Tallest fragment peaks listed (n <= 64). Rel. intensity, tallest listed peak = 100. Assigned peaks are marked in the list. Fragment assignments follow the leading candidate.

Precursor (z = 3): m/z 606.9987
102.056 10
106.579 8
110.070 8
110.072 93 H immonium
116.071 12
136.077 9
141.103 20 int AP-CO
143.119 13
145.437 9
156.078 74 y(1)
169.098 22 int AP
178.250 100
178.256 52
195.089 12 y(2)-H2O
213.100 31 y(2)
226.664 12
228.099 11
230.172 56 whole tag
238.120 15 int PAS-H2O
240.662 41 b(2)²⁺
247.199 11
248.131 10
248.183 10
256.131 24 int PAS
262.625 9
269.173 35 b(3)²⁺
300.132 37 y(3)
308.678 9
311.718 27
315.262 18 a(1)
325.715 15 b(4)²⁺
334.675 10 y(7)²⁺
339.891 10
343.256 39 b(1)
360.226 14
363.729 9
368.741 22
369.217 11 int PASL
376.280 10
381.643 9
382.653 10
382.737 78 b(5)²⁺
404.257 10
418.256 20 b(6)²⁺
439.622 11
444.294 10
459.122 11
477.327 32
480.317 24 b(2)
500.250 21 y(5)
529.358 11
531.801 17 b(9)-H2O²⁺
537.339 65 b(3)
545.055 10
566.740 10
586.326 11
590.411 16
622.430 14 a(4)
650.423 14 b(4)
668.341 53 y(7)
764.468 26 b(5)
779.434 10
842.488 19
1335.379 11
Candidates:
#1 [TMT6plex]-LHGLNASGTAPASLSGH: 99%
Mods: a TMT 6/10/11-plex tag on the N-terminus
Chemical formula: C75[13C]4H128N23[15N]O25
Monoisotopic mass: 1817.9587 Da
Precursor mass error: +8.6 ppm
Cleavages seen: 11 of 16
Taxon: Desulfitobacterium hafniense
Precursor neutral mass: 1817.974 Da

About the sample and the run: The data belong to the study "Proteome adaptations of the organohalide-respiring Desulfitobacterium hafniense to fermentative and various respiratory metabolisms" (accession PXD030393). Sample species: Desulfitobacterium hafniense DCB-2. Conditions of this sample: strain: DCB-2; material: cells; extract: OFF-Gel peptide fraction; fraction: 10. The proteins underwent trypsin digestion. Which instrument and fragmentation? Orbitrap Fusion Lumos and HCD.